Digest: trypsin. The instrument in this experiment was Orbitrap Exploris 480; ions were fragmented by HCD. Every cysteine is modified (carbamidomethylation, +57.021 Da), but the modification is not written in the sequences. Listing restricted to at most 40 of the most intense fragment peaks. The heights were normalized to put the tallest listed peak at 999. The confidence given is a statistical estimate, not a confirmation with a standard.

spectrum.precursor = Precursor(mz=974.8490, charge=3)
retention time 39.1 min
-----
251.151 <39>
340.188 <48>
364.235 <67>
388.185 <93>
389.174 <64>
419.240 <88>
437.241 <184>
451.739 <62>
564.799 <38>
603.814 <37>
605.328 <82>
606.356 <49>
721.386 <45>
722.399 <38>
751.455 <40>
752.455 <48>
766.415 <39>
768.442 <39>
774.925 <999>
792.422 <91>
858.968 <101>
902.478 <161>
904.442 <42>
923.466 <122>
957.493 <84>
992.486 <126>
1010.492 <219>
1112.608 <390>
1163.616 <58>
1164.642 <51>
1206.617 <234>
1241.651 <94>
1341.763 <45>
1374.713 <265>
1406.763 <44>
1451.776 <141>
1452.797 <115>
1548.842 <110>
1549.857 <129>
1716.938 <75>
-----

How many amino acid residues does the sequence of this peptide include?
27 residues.

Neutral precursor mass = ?
With 1.00728 as the proton mass, (m/z − 1.00728) × 3 = 2921.525 Da.

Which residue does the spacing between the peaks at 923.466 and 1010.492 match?
Gap: 87.026 | Match: serine (S) | Residue mass: 87.032

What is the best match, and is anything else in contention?
IHILEDAMSPVPAPPLEPLPASLDFPR (0.99)

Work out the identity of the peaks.
774.925 = y14++ | 1112.608 = y10 | 1374.713 = b13 | 1206.617 = b11 | 1010.492 = b9 | 437.241 = internal PPLE | 902.478 = y8 | 1451.776 = y13 | 1549.857 = y14 isotope | 992.486 = b9-H2O | 923.466 = b8 | 1548.842 = y14 | 858.968 = y16++ | 1241.651 = y11 | 792.422 = b7 | 419.240 = y3 | 605.328 = internal PAPPLE | 1716.938 = y16 | 364.235 = b3 | 451.739 = y8++ | 606.356 = b5 | 340.188 = internal PLE | 721.386 = b6 | 766.415 = y14-NH3++ | 251.151 = b2 | 603.814 = b11++

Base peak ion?
m/z 774.925 is y14++: the last 14 residues (PPLEPLPASLDFPR), charge 2+.